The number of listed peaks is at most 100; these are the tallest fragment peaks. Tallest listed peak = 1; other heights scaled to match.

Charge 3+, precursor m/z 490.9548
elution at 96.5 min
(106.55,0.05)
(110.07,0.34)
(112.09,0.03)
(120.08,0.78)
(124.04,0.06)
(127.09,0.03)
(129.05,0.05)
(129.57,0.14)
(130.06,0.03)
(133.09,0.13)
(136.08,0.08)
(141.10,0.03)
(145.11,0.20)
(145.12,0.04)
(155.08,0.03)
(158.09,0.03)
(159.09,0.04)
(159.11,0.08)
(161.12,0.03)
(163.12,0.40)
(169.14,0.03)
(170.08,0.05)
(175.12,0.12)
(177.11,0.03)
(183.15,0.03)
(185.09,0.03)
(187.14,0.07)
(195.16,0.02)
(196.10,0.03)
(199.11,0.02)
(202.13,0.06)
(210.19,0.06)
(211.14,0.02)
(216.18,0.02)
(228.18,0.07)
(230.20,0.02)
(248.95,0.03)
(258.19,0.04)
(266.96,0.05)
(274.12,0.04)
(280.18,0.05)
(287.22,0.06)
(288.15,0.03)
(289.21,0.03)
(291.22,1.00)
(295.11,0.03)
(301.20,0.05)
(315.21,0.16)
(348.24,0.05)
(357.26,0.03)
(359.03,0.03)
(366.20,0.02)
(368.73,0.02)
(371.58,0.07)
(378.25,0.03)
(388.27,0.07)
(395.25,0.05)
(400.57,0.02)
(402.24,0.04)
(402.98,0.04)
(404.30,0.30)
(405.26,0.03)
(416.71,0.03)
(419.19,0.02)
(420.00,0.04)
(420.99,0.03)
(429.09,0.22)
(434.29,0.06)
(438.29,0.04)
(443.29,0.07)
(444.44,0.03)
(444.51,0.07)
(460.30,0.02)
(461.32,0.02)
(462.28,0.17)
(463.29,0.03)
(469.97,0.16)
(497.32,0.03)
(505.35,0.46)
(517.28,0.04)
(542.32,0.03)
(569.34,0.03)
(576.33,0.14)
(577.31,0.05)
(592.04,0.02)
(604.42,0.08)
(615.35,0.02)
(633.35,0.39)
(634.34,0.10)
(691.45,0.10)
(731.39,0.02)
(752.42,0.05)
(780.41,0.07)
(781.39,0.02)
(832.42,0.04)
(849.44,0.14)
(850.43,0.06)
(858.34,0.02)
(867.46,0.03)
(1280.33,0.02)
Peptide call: (itraq4)-GIFNGFSVTLK(itraq4), probability 99%
Mods: an iTRAQ 4-plex tag on the N-terminus and an iTRAQ 4-plex tag on K11; Mass error: -4.1 ppm; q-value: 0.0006; Protein match: Solute carrier family 25 member 3 (SLC25A3, Q00325); Residues: 102-112; Organism: Homo sapiens; Observed mass: 1469.843 Da
Peak labels: [(120.08, "Imm-F"), (145.11, "tag ion"), (202.13, "b1"), (287.22, "a2"), (288.15, "internal-SVT"), (291.22, "y1"), (315.21, "b2"), (404.30, "y2"), (434.29, "a3"), (462.28, "b3"), (505.35, "y3"), (576.33, "b4"), (604.42, "y4"), (633.35, "b5"), (691.45, "y5"), (752.42, "a6"), (780.41, "b6"), (849.44, "b7-H2O"), (850.43, "b7-NH3"), (867.46, "b7")]

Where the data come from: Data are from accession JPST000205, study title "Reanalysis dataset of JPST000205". The sample originates from Homo sapiens. Conditions of this sample: strain: HCT116; material: cells; health: colorectal cancer; itraq mix: metastatic clone (116, 117) vs non-metastatic parent clone (114, 115). Enzyme: trypsin. Which instrument? LTQ Orbitrap Velos.